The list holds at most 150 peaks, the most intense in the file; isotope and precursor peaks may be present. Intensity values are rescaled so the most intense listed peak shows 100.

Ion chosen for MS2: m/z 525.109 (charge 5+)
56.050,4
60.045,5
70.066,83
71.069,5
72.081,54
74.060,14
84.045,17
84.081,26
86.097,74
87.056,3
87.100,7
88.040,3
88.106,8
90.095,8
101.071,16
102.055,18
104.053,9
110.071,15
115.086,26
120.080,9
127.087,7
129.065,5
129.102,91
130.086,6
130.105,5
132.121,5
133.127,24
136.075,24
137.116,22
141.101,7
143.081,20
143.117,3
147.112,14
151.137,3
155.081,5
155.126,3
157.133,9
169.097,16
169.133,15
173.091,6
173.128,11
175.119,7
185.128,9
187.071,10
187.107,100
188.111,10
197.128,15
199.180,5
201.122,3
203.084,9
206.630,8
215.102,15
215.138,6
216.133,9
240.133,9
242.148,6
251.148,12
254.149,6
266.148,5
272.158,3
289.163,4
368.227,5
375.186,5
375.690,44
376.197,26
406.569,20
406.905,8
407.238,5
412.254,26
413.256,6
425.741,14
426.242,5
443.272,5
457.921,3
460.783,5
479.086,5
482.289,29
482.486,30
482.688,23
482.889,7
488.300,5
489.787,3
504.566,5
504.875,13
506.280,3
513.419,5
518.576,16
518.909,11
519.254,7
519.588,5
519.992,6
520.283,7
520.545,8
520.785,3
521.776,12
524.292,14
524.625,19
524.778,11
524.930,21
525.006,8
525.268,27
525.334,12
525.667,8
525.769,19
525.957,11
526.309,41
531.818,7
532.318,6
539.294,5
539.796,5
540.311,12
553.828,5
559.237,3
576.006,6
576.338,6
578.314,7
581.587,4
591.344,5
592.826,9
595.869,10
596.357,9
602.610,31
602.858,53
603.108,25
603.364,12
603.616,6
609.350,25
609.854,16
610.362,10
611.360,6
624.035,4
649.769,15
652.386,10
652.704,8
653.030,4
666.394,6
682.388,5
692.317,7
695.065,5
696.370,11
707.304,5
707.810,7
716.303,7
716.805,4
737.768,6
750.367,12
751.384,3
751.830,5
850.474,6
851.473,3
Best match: DVPVKKPAGPSISKPAAKPAAAGAPPAK (high)
Mods: none; From protein: Myosin light chain 6B (MYL6B, P14649); Position in protein: 6-33; Species: Homo sapiens; Precursor neutral mass: 2620.509 Da; Order taken from the database: D1-V2, P3-V4, K6-K14, P15-A17, P19-A20, P25-A27
Fragment ions:
mz,ion
60.045,imm(S)
70.066,imm(P)
71.069,imm(P) 13C
72.081,imm(V)
74.060,y1++
84.081,imm(K-NH3)
86.097,imm(L/I)
87.100,imm(L/I) 13C
88.040,a1+
129.102,y1-H2O+
130.086,y1-NH3+
130.105,y1-H2O+ 13C
147.112,y1+
187.107,a2+
188.111,a2+ 13C
201.122,y2-NH3+
206.630,y4++
215.102,b2+
240.133,int(PAA)
242.148,y5++
266.148,int(APP)
368.227,int(KPAA)
406.569,y14+++
406.905,y14+++ 13C
407.238,y14+++ 13C2
412.254,y4+
413.256,y4+ 13C
425.741,y10++
426.242,y10++ 13C
482.289,y26^5
482.486,y26^5 13C
482.688,y26^5 13C2
482.889,y26^5 13C3
489.787,y11++
540.311,y6+
591.344,b18+++
609.350,y14++
609.854,y14++ 13C
610.362,y14++ 13C2
682.388,y8+
695.065,y23+++
737.768,y24+++
850.474,y10+
851.473,y10+ 13C

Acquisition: Derived from Homo sapiens. Enzymatic digestion was performed using trypsin. The experiment used HCD for fragmentation.